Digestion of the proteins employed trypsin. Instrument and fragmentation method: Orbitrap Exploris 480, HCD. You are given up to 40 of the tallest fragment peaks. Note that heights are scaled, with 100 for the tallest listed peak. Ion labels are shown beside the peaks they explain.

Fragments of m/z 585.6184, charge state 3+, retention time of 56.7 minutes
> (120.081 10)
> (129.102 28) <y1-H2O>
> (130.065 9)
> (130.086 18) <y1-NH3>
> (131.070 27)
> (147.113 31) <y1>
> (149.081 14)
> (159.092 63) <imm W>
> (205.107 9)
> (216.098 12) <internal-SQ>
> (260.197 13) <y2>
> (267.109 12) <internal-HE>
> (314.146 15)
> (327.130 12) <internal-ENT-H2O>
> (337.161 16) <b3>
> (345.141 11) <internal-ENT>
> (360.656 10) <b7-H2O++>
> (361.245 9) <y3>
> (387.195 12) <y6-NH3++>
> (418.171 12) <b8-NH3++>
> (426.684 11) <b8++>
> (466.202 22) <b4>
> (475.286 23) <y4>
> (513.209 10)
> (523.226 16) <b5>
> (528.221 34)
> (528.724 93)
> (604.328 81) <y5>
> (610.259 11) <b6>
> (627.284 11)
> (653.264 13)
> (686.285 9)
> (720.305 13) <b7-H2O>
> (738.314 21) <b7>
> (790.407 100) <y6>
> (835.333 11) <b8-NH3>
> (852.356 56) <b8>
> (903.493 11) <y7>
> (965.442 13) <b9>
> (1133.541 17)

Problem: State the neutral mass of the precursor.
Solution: By the relation M = (m/z − 1.00728) × 3, M is 1753.833 Da.

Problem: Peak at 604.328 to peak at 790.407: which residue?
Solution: The spacing comes out at 186.079. That corresponds to tryptophan (W), residue mass 186.079.

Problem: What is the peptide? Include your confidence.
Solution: AQHEGSQNLWENTIK [confident, 99%]

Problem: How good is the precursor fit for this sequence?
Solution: The expected m/z is 585.6201, making the error -2.8 ppm.

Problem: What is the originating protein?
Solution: CBM20 domain-containing protein (Mp_7g15630, A0AAF6C015), residues 531 to 545 (not unique: other genes encoding it, 1).

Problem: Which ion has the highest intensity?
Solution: m/z 790.407: y6, the last 6 residues (WENTIK), charge 1+.